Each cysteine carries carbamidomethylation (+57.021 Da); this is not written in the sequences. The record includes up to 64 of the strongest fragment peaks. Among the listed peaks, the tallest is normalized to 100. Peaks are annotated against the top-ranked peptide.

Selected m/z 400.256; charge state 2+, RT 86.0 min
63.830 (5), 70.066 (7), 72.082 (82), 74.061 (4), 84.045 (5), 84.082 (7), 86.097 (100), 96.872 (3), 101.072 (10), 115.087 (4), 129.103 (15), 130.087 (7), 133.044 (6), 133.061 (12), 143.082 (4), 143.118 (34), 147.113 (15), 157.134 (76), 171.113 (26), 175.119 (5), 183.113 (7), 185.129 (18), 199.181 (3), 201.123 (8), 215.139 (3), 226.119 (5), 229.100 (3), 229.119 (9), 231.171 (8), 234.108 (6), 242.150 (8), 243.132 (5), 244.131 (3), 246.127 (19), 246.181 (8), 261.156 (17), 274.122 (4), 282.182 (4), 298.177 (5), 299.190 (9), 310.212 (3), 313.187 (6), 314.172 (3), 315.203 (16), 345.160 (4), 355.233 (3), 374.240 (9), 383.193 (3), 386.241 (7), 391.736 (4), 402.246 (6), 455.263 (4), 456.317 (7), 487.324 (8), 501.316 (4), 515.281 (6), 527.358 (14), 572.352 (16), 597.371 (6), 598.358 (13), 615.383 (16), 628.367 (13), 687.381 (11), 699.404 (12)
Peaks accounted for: y1 +K (147.113), y2 +N (261.156), y3 +I (374.240), y4 +L (487.324), y5 +Q (615.383), b2 +AI (185.129), b3 +Q (313.187), y1-H2O (129.103), y1-NH3 (130.087), y2-NH3 (244.131), y5-NH3 (598.358), a2 (157.134), internal IQL (355.233), Imm-Q-NH3 (84.045), Imm-K-NH3 (84.082), Imm-L/I (86.097), Imm-Q (101.072)
Candidates, best first:
  AIQLINK - 99%
Calculated monoisotopic mass: 798.4963 Da
Matched intensity: 42%
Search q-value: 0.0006
Residues whose order the peaks leave open: A1-I2

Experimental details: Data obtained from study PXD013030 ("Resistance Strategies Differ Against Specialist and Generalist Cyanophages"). Recorded for this sample: organism: Synechococcus; treatment: cyanophage infection. The protein sample was treated with trypsin for digestion. Note that the data were acquired on Q Exactive with HCD fragmentation.